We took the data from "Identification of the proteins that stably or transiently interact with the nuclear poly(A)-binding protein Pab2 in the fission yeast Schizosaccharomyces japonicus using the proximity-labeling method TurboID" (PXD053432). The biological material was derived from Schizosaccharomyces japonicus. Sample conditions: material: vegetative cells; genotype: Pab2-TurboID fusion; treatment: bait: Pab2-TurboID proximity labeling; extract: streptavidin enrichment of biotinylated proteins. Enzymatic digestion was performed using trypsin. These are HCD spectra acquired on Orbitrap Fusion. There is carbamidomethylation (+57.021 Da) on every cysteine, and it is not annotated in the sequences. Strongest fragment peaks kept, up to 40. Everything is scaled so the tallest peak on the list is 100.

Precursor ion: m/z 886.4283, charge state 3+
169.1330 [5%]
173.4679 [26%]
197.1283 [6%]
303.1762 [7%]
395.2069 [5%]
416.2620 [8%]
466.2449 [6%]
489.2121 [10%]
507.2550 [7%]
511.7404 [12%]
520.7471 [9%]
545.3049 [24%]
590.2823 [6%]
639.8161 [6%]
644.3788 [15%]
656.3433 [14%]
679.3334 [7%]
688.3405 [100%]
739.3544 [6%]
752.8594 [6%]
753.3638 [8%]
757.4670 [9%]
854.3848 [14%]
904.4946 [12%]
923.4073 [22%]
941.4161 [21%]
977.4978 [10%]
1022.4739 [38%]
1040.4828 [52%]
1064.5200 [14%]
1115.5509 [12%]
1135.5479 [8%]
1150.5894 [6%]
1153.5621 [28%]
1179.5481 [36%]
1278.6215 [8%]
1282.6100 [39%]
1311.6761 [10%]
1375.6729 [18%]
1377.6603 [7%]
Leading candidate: GSIHACLDSVIEPVN(+0.98)CM(+15.99)LVELQR (99%)
Precursor error: -1.1 ppm; Matched intensity: 90%; Bond coverage: 17 of 22; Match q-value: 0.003; Protein: Reticulon-like protein (rtn1, B6JZ25); Residues: 305-327; Precursor neutral mass: 2656.263 Da
Annotated peaks: 169.1330 internal-PV-CO, 197.1283 internal-PV, 303.1762 y2, 395.2069 b4, 416.2620 y3, 466.2449 b5, 511.7404 b10-H2O++, 520.7471 b10++, 545.3049 y4, 590.2823 y9++, 639.8161 y10++, 644.3788 y5, 656.3433 y11-CH4SO++, 679.3334 y11-H2O++, 688.3405 y11++, 739.3544 b7, 752.8594 y12++, 753.3638 y12++ 13C, 757.4670 y6, 854.3848 b8, 904.4946 y7, 923.4073 b9-H2O, 941.4161 b9, 1022.4739 b10-H2O, 1040.4828 b10, 1064.5200 y8, 1115.5509 y9-CH4SO, 1135.5479 b11-H2O, 1153.5621 b11, 1179.5481 y9, 1278.6215 y10, 1282.6100 b12, 1311.6761 y11-CH4SO, 1375.6729 y11